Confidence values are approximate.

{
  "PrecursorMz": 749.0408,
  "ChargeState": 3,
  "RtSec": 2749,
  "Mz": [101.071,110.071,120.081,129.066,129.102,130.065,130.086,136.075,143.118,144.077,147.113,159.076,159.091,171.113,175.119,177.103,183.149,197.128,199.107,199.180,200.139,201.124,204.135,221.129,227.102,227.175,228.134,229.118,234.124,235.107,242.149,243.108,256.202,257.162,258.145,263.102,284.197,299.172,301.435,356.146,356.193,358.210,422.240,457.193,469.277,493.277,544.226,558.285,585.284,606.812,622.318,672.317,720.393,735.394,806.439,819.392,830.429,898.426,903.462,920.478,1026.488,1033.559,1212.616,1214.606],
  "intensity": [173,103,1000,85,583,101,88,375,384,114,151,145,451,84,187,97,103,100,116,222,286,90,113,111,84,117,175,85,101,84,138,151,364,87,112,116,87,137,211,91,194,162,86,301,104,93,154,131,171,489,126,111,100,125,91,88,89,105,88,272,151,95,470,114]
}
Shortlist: {"(+57.02)-GATDDKGPVAGWINALEAFQK": "10%", "GATDD(+57.02)KGPVAGWINALEAFQK": "10%", "GATD(+57.02)DKGPVAGWINALEAFQK": "10%"}
Positional isomers that this scan does not fully resolve.
Observed mass: 2244.101 Da
Labelled peaks for the leading candidate: 147.113 y1 | 422.240 y3 | 493.277 y4 | 622.318 y5 | 735.394 y6 | 806.439 y7 | 920.478 y8 | 1033.559 y9 | 898.426 b9 | 1026.488 b11 | 129.102 y1-H2O | 130.086 y1-NH3 | 257.162 y2-H2O | 258.145 y2-NH3 | 903.462 y8-NH3 | 228.134 internal-VAG | 299.172 internal-INA | 101.071 imm(Q) | 120.081 imm(F) | 159.091 imm(W)

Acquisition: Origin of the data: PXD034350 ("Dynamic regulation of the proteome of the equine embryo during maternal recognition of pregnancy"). The sample material stems from Equus caballus. The study examines how the proteome and transcriptome of the equine embryo change during maternal recognition of pregnancy. Embryos were collected by uterine flushing from mares on days 10 to 13 after ovulation, and proteins were compared mainly between small (≤5 mm) and large (≥7 mm) embryos. Sample details: material: embryo (conceptus). The peptides come from proteins digested with trypsin. How were the spectra acquired? On Q Exactive HF, using HCD.